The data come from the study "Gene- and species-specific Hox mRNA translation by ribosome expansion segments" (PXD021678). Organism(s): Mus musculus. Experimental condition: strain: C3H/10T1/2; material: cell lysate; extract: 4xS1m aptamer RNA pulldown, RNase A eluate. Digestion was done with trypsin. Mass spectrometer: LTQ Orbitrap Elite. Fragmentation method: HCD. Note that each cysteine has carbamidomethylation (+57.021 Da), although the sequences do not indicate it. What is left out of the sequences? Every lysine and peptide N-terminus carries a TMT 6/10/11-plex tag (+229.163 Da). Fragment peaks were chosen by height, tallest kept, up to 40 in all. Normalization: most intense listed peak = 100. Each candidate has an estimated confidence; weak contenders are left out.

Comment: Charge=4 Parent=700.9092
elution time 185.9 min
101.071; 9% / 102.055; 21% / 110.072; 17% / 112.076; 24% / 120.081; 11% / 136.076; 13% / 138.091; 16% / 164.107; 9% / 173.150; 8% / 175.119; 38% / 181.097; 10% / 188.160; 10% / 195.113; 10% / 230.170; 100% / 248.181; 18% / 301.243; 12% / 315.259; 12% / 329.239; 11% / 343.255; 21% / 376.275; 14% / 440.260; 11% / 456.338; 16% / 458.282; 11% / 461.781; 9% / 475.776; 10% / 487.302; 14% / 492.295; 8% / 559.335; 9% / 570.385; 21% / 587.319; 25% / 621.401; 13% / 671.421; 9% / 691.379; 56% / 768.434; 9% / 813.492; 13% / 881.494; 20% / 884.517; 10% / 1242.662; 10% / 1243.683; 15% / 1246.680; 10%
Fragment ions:
mz,ion
175.119,y1
487.302,y6++
329.239,b1
458.282,b2
587.319,b3
813.492,b5
621.401,b7++
301.243,a1
559.335,a3
101.071,imm. Q
102.055,imm. E
230.170,tag ion
Proposed sequence: VEELLAKAEQEEAEKLQR [90%]
Molecular formula: C114[13C]12H213N28[15N]3O39
Precursor mass error: +4.5 ppm
Bonds covered: 7 of 17
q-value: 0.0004
From protein: Ribosome biogenesis regulatory protein homolog (Rrs1, Q9CYH6)
Protein positions: 6-23
Measured neutral mass: 2799.608 Da